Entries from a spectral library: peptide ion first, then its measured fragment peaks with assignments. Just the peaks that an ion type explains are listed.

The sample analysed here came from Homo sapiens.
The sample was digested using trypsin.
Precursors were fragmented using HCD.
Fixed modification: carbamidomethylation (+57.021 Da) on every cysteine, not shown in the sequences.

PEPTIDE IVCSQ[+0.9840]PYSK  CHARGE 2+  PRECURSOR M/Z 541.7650
185.165		100 = a2,
870.368		68 = y7,
494.262		55 = y4,
213.160		30 = b2,
710.337		23 = y6,
133.043		21 = C(cam) immonium,
129.103		17 = y1-H2O,
234.146		15 = y2,
969.438		13 = y8,
147.113		13 = y1,
130.087		8 = y1-NH3,
136.076		7 = Y immonium,
359.102		6 = CSQ[+0.9840]-H2O internal,
348.156		6 = PYS internal,
260.108		6 = VC internal,
377.112		6 = CSQ[+0.9840] internal,
476.254		6 = y4-H2O,
853.349		6 = y7-NH3,
686.321		4 = b6,
261.124		3 = PY internal,
233.129		3 = PY-CO internal,
605.291		3 = y5-H2O,
248.071		3 = CS internal,
216.135		3 = y2-H2O,
852.359		3 = y7-H2O,
373.189		3 = b3,
220.075		2 = CS-CO internal,
919.385		2 = b8-NH3
Conf.: 99%

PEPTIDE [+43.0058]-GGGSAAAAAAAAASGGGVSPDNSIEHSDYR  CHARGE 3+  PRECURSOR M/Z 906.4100
355.136		100 = b5-H2O,
444.184		100 = b6,
515.224		83 = b7,
338.183		81 = y2,
373.148		77 = b5,
1332.597		69 = y11,
284.099		67 = b4-H2O,
1102.508		54 = y9-H2O,
586.262		50 = b8,
1419.622		44 = y12,
657.295		28 = b9,
677.304		27 = y5,
215.078		24 = b3,
302.112		21 = b4,
1120.503		20 = y9,
285.157		20 = AAAA internal,
1102.015		19 = y23 2+,
540.241		16 = y4,
728.345		16 = b10,
845.381		15 = y16 2+,
158.057		15 = b2,
175.119		15 = y1,
214.119		12 = AAA internal
Conf.: 99%

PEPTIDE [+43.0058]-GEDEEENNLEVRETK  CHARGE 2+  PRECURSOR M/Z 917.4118
908.893		100 = precursor-NH3 2+,
761.419		55 = y6,
533.306		51 = y4,
632.375		44 = y5,
1102.584		37 = y9,
1231.628		31 = y10,
988.546		28 = y8,
1360.675		26 = y11,
245.077		23 = ED internal,
474.144		22 = b4,
874.497		14 = y7,
745.370		14 = y12 2+,
248.160		14 = y2,
680.834		14 = y11 2+,
802.882		13 = y13 2+,
345.104		13 = b3,
603.188		12 = b5,
374.119		10 = EDE internal,
1214.604		9 = y10-NH3,
616.317		8 = y10 2+,
736.359		7 = y12-H2O 2+,
147.113		5 = y1,
129.103		4 = y1-H2O
Conf.: 99%